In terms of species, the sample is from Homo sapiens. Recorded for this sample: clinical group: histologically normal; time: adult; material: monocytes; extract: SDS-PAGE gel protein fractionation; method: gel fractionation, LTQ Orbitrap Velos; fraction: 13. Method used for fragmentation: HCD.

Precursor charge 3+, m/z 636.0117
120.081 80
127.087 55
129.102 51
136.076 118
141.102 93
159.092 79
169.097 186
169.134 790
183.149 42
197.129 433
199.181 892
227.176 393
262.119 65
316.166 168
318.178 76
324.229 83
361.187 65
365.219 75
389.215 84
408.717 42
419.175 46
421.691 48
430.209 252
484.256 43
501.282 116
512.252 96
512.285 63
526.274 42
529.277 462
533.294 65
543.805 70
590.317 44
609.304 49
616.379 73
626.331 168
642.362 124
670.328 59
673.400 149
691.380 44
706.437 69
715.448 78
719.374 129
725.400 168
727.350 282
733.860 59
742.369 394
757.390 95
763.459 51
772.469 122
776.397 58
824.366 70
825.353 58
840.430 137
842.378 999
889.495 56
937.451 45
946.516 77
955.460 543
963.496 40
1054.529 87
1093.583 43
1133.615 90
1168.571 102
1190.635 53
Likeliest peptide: ILPVPAFNVIN(deam)GGSHAGNK (99%)
Monoisotopic mass: 1905.0108 Da | Share of listed intensity explained: 77% | Observed mass: 1905.013 Da | Residues the ladder does not order: P5-F7, G13-S14, G17-K19
Annotated peaks: y3 at 318.178 | y4 at 389.215 | y5 at 526.274 | y7 at 670.328 | y8 at 727.350 | y9 at 842.378 | y9^2 at 421.691 | y10 at 955.460 | y11 at 1054.529 | y12 at 1168.571 | y15^2 at 742.369 | y17^2 at 840.430 | b2 at 227.176 | b3 at 324.229 | y1-H2O at 129.102 | y9-H2O at 824.366 | y9-NH3 at 825.353 | y10-H2O at 937.451 | y15-NH3^2 at 733.860 | a2 at 199.181 | int PA-CO at 141.102 | int PA at 169.097 | int PV-CO at 169.134 | int PV at 197.129 | int FN at 262.119 | int PAF at 316.166 | int FNV at 361.187 | int PVPA at 365.219 | int PAFN at 430.209 | int PVPAF at 512.285 | int PAFNV at 529.277 | int PVPAFN at 626.331 | int PAFNVI at 642.362 | immonium F at 120.081